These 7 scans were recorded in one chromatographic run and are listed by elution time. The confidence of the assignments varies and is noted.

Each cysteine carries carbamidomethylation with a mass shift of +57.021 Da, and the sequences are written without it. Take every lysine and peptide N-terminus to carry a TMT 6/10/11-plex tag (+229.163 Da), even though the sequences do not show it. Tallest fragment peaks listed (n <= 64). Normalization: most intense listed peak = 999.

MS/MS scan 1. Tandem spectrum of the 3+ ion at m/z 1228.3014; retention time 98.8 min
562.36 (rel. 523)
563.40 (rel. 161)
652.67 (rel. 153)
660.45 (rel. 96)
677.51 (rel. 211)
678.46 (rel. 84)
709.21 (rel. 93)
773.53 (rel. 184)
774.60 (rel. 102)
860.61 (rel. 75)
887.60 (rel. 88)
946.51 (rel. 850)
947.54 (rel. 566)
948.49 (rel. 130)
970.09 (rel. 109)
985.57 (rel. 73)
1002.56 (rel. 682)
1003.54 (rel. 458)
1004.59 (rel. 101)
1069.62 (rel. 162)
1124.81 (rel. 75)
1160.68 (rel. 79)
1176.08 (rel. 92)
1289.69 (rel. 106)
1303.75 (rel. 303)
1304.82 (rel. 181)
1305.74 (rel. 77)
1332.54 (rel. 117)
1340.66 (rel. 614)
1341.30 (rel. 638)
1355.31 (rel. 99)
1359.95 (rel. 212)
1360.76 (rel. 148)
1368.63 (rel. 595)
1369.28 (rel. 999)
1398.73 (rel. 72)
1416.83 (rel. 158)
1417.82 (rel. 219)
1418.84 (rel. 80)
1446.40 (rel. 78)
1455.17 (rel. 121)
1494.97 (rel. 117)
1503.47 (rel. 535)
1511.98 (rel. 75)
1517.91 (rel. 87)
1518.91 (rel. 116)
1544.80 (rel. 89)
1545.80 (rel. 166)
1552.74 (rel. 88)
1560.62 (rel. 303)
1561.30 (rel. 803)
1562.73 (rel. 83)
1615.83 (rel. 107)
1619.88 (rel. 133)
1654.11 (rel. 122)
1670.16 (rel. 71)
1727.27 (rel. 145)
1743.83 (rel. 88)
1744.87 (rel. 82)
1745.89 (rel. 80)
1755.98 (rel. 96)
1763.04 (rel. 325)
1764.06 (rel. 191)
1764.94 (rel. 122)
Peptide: NTNTINN(+0.98)GTQQQAQSMTTTIKPGDDWK via the M+2 peak (strong, 85%)
Protein match: Probable ATP-dependent RNA helicase DDX6 (DDX6, P26196)
Precursor neutral mass: 3681.882 Da (M+2 peak)
Explained peaks:
y2 +WK	562.36
y3 +D	677.51
y6 +PGD	946.51
y7 +K	1303.75
y7 2+	652.67
y8 +I	1416.83
y9 +T	1517.91
y11 2+ +TT	860.61
y20 2+	1340.66
y22 2+ +NN(+0.98)	1455.17
b4	660.45
b5 +I	773.53
b6 +N	887.60
b7 +N(+0.98)	1002.56
b9 +GT	1160.68
b12 +QQQ	1544.80
b13 +A	1615.83
b14 +Q	1743.83
b21 2+	1368.63
b25 2+	1560.62
b7-NH3	985.57
b11-H2O	1398.73
y8 2+ or b11 2+	709.21
y2 isotope	563.40
y3 isotope	678.46
b5 isotope	774.60
y6 isotope	947.54
b7 isotope	1003.54
y7 isotope	1304.82
b14 isotope	1744.87

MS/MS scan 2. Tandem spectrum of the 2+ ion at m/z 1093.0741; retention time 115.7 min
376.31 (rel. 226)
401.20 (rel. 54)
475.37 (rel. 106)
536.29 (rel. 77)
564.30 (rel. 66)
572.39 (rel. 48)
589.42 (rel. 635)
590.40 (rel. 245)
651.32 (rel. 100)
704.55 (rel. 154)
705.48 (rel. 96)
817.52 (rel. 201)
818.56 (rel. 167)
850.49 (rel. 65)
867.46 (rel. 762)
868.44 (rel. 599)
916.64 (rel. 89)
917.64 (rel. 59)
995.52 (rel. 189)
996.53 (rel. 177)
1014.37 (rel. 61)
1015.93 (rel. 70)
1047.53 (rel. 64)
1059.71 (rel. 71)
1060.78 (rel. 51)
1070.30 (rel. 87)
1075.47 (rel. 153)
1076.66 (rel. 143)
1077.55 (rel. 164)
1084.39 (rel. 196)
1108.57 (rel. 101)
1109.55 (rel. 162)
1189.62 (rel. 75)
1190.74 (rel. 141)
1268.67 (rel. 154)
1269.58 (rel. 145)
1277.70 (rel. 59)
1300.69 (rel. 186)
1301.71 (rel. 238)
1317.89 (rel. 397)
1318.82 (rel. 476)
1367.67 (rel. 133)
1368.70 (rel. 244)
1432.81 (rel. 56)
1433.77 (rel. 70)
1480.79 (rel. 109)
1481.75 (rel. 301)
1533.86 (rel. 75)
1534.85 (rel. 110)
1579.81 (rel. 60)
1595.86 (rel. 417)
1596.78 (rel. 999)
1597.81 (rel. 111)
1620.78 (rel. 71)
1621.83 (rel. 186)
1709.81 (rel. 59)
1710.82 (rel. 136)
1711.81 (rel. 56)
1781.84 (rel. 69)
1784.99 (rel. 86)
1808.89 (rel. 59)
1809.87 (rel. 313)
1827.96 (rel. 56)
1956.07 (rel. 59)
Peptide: GNYSTDQLCVLDNVK via the M+1 peak (strong, 95%)
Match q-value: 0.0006
Protein match: HEAT repeat-containing protein 3 (HEATR3, Q7Z4Q2)
Precursor neutral mass: 2184.134 Da (M+1 peak)
Explained peaks:
y1 +K	376.31
y2 +V	475.37
y3 +N	589.42
y4 +D	704.55
y5 +L	817.52
y6 +V	916.64
y7 +C	1076.66
y8 +L	1189.62
y9 +Q	1317.89
y10 +D	1432.81
y11 +T	1533.86
y12 +S	1620.78
b2 +GN	401.20
b3 +Y	564.30
b4 +S	651.32
b6 +TD	867.46
b7 +Q	995.52
b8 +L	1108.57
b9 +C	1268.67
b10 +V	1367.67
b11 +L	1480.79
b12 +D	1595.86
b13 +N	1709.81
b14 +V	1808.89
y3-NH3	572.39
y7-NH3	1059.71
y9-NH3	1300.69
b6-NH3	850.49
a3	536.29
precursor-NH3 2+	1084.39
y3 isotope	590.40
y6 isotope	917.64
y7-NH3 isotope	1060.78
b9 isotope	1269.58

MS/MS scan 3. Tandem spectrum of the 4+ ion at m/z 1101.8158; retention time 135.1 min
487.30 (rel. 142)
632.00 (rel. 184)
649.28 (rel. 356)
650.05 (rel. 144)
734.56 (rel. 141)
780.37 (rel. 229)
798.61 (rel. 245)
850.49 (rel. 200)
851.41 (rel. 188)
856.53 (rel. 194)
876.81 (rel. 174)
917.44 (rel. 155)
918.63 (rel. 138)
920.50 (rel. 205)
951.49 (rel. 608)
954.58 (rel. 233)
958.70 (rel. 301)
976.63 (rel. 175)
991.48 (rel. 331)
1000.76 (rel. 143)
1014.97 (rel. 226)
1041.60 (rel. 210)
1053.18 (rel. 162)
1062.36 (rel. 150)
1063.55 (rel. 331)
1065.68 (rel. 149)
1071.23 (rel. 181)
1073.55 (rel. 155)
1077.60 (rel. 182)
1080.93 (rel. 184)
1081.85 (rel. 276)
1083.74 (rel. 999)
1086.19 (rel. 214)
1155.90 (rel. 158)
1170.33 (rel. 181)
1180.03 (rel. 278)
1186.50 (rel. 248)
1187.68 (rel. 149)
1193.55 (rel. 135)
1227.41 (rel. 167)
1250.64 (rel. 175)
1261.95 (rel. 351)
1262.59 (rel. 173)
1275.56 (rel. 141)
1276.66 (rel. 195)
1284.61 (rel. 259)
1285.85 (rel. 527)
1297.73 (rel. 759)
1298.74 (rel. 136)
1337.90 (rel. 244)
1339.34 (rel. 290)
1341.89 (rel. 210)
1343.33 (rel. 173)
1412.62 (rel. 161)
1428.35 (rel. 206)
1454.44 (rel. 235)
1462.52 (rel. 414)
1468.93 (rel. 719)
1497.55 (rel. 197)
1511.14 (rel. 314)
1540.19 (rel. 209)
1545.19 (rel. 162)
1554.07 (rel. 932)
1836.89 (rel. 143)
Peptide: TGGMEGGTAVATSSLTADNDFKPVGIGLPHSENNQDK via the M+1 peak (moderate, 75%); or TGGMEGGTAVATSSLTADN(+0.98)DFKPVGIGLPHSENNQDK (very weak, 20%)
A deamidated peptide is hard to tell from a heavier isotope of the unmodified one.
Protein match: YLP motif-containing protein 1 (YLPM1, P49750)
Precursor neutral mass: 4403.234 Da (M+1 peak)
Explained peaks for the first candidate:
y6	976.63
y7 +S	1063.55
y9 +PH	1297.73
y9 2+	649.28
y11 2+ +GL	734.56
y18 2+	1227.41
y19 2+ +N	1284.61
y20 2+ +D	1341.89
y26 3+	1081.85
b8	920.50
b9 +A	991.48
b12 +VAT	1262.59
b12 2+	632.00
b18	1836.89
b22 2+	1285.85
b25 2+ +PVG	1412.62
b26 2+ +I	1468.93
b27 2+ +G	1497.55
b28 2+ +L	1554.07
b32 3+	1186.50
b22-H2O 2+ or y33 3+	1276.66
y9 isotope	1298.74

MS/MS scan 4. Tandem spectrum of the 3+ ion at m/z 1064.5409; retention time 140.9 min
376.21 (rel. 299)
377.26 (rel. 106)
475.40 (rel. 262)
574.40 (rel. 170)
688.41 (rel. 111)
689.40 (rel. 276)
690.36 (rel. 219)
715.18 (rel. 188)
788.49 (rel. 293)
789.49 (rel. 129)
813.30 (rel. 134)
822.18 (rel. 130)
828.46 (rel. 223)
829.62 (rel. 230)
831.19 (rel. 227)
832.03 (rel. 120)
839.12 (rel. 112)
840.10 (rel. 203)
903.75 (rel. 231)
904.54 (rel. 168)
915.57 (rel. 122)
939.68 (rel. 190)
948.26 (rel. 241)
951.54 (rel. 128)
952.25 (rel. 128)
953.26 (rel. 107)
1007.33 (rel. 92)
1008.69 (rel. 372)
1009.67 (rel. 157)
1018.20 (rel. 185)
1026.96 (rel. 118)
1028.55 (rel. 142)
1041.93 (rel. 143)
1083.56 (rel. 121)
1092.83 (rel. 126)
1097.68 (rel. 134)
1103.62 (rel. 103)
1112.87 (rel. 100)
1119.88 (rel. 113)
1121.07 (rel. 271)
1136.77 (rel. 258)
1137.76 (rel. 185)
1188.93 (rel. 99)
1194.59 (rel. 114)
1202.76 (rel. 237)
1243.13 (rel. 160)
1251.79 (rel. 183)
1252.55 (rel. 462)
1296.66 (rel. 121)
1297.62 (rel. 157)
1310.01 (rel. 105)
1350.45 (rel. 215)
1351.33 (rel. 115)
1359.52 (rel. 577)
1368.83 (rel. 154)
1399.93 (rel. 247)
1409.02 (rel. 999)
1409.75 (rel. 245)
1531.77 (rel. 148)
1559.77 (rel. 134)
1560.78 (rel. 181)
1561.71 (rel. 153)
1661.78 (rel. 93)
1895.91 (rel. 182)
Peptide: ADVNAQSSTGN(+0.98)TALTYACAGGYVDVVK (moderate, 65%)
Precursor neutral mass: 3190.601 Da
Explained peaks:
y1 +K	376.21
y2 +V	475.40
y3 +V	574.40
y4 +D	689.40
y5 +V	788.49
y6 +Y	951.54
y7 +G	1008.69
y9 +AG	1136.77
y10 +C	1296.66
b6	828.46
b7 +S	915.57
b9 +ST	1103.62
b14	1560.78
b15 +T	1661.78
b17 +YA	1895.91
b18 2+ +C	1028.55
b20 2+ +AG	1092.83
b21 2+ +G	1121.07
b22 2+ +Y	1202.76
b23 2+ +V	1252.55
b24 2+ +D	1310.01
b25 2+ +V	1359.52
b26 2+ +V	1409.02
b17-H2O 2+	939.68
b20-H2O 2+	1083.56
b23-H2O 2+	1243.13
b26-H2O 2+	1399.93
y1 isotope	377.26
y5 isotope	789.49
y7 isotope	1009.67
y9 isotope	1137.76
b14 isotope	1561.71

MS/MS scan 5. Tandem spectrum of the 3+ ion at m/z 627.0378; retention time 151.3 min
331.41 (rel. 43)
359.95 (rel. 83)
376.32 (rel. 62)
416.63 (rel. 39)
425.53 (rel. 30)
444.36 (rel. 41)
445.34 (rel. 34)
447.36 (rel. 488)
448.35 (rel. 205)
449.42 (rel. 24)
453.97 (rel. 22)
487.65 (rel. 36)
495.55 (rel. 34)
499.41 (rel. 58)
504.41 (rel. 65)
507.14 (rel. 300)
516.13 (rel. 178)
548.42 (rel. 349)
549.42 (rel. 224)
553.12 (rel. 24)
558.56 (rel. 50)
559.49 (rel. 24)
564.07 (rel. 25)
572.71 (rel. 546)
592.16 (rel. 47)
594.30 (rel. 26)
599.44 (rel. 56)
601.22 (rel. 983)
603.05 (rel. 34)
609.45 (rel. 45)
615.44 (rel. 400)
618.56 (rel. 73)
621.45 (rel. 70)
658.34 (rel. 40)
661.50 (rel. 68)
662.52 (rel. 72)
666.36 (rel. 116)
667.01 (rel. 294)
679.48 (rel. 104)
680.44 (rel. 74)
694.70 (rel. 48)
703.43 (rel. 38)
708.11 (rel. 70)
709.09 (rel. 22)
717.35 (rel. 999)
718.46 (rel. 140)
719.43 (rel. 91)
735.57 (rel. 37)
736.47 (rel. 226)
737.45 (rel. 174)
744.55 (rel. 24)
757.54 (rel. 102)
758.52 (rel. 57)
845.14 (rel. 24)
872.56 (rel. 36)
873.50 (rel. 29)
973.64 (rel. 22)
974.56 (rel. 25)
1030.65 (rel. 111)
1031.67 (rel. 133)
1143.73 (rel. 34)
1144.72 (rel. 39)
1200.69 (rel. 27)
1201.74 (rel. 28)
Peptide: TLTIVDTGIGMTKA (weak, 50%); or TLTLVDTGIGMTKA (weak, 50%)
These differ only by I and L, which have the same mass.
Precursor neutral mass: 1878.092 Da
Explained peaks for the first candidate:
y2 +KA	447.36
y3 +T	548.42
y4 +M	679.48
y5 +G	736.47
y7 2+ +GI	453.97
y8 2+ +T	504.41
b2 +TL	444.36
b5 +TIV	757.54
b6 +D	872.56
b7 +T	973.64
b8 +G	1030.65
b8 2+	516.13
b9 +I	1143.73
b9 2+	572.71
b10 +G	1200.69
b10 2+	601.22
b11 2+ +M	666.36
b12 2+ +T	717.35
y4-H2O	661.50
b8-H2O 2+	507.14
b5 isotope	758.52

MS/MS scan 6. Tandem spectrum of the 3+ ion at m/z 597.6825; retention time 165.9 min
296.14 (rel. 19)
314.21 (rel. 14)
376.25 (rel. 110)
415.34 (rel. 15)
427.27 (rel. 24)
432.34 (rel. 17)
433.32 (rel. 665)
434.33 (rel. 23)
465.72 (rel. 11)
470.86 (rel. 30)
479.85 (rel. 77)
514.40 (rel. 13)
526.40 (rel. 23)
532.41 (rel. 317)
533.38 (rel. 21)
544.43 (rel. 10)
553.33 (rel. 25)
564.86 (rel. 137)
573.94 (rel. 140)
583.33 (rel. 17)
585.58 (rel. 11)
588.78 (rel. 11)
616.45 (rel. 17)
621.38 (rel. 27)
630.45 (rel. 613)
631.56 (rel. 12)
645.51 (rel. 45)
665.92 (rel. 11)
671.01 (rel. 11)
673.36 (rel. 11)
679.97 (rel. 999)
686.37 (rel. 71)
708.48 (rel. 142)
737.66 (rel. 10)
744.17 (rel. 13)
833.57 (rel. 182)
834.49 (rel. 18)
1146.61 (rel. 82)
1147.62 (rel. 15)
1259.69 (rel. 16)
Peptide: EDLVFPSEIVGK (very strong, 99%)
Error: +1.4 ppm
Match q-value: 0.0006
Protein match: Small ribosomal subunit protein eS7 (RPS7, P62081)
Precursor neutral mass: 1790.026 Da
Explained peaks:
y1 +K	376.25
y2 +G	433.32
y3 +V	532.41
y4 +I	645.51
y7 2+ +PSE	479.85
y8 2+ +F	553.33
b4	686.37
b5 +F	833.57
b8 +PSE	1146.61
b8 2+	573.94
b9 +I	1259.69
b9 2+	630.45
b10 2+ +V	679.97
b11 2+ +G	708.48
y7-H2O 2+	470.86
b8-H2O 2+	564.86
b9-H2O 2+	621.38
y2 isotope	434.33
y3 isotope	533.38
b5 isotope	834.49
b8 isotope	1147.62

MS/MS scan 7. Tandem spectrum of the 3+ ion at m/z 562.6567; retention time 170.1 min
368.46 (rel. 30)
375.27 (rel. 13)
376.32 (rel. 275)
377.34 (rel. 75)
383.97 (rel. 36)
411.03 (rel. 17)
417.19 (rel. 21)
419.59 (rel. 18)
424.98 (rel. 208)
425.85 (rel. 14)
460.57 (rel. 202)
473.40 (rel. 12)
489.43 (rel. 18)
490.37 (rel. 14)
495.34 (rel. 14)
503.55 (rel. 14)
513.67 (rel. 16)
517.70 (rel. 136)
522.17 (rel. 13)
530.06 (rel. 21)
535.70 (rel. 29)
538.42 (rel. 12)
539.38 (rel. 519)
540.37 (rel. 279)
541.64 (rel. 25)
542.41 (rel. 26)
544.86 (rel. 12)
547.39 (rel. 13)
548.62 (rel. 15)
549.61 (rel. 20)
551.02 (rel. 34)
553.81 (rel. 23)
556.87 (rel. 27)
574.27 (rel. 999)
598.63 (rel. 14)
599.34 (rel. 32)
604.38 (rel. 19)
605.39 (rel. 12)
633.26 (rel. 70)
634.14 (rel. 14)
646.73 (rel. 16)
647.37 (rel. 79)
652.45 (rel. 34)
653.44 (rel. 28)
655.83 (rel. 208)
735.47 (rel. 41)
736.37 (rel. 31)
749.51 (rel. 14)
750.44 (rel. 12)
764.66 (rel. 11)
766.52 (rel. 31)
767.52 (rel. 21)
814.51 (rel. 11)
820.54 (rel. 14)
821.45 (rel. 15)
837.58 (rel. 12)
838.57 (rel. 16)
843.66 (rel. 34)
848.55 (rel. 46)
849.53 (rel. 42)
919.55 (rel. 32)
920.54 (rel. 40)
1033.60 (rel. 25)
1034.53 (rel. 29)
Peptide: INM(+15.99)MLANLYK via the M+1 peak (moderate, 70%); or INMM(+15.99)LANLYK via the M+1 peak (very weak, 15%); or IN(+0.98)M(+15.99)MLANLYK (very weak, 10%); or INM(+15.99)MLAN(+0.98)LYK (very weak, 5%)
Protein match: Anaphase-promoting complex subunit 7 (ANAPC7, Q9UJX3)
Precursor neutral mass: 1684.948 Da (M+1 peak)
Explained peaks for the first candidate:
y1 +K	376.32
y2 +Y	539.38
y3 +L	652.45
y4 +N	766.52
y4 2+	383.97
b4	735.47
b5 +L	848.55
b5 2+	424.98
b6 +A	919.55
b6 2+	460.57
b7 +N	1033.60
b7 2+	517.70
b8 2+ +L	574.27
b9 2+ +Y	655.83
y1 isotope	377.34

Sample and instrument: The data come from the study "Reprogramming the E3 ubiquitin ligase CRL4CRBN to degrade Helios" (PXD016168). The sample derives from Homo sapiens. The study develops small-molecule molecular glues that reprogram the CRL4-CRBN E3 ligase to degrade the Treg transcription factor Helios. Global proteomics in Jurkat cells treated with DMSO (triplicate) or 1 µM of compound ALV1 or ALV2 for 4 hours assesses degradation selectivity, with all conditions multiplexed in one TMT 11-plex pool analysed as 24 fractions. Sample details: run type: fraction series; strain: Jurkat; material: cells; health: T-cell acute lymphoblastic leukemia cell line; time: 4 hours; tmt channels: vehicle (DMSO) x3, ALV1 1 µM, ALV2 1 µM; fraction: 8. The proteins were cleaved with trypsin. The measurements used Orbitrap Fusion Lumos as the mass spectrometer and CID for fragmentation. Low-resolution MS/MS; allow 0.5 m/z on fragment masses.